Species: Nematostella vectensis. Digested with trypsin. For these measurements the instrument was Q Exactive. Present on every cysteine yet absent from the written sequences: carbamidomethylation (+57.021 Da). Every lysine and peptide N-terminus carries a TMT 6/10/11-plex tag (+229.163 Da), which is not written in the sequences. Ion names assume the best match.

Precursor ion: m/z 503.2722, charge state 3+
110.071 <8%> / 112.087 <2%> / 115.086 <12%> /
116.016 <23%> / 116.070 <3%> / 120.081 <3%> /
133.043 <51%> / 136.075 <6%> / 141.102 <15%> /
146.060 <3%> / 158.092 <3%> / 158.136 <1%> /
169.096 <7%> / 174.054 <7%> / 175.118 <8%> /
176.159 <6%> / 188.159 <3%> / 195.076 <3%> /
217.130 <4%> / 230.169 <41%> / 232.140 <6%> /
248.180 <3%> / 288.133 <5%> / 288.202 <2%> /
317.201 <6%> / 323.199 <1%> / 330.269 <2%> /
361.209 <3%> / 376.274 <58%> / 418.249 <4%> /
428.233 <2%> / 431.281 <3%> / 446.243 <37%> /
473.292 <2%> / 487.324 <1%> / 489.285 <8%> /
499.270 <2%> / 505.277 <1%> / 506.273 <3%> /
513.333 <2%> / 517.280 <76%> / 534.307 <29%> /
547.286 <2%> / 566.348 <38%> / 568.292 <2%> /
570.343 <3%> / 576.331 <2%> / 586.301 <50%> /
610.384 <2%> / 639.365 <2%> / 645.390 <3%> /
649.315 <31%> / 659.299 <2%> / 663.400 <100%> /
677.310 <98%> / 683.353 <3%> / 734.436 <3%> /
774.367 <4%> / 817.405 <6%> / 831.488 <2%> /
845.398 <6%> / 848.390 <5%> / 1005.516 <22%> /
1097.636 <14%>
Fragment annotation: {"376.274": "y1+ +K", "566.348": "y2+ +W(kyn)", "663.400": "y3+ +P", "734.436": "y4+ +A", "831.488": "y5+ +P", "317.201": "b1+ +S", "446.243": "b2+ +E", "517.280": "b3+ +A", "677.310": "b4+ +C", "774.367": "b5+ +P", "845.398": "b6+ +A", "645.390": "y3-H2O+", "428.233": "b2-H2O+", "499.270": "b3-H2O+", "659.299": "b4-H2O+", "418.249": "a2+", "489.285": "a3+", "649.315": "a4+", "817.405": "a6+", "141.102": "PA-CO internal", "169.096": "PA internal", "288.133": "PW(kyn) internal", "133.043": "imm. C(cam)", "230.169": "tag ion"}
Best hit: SEACPAPW(kyn)K
Estimated confidence: 90%
PTMs: oxidation to kynurenine on W8 | Molecular formula: C61[13C]8H108N14[15N]2O19S | Mass error: +2.7 ppm | Explained intensity: 70% | Bonds covered: 8 of 8 | Observed mass: 1506.795 Da | Stretches of unproven order: none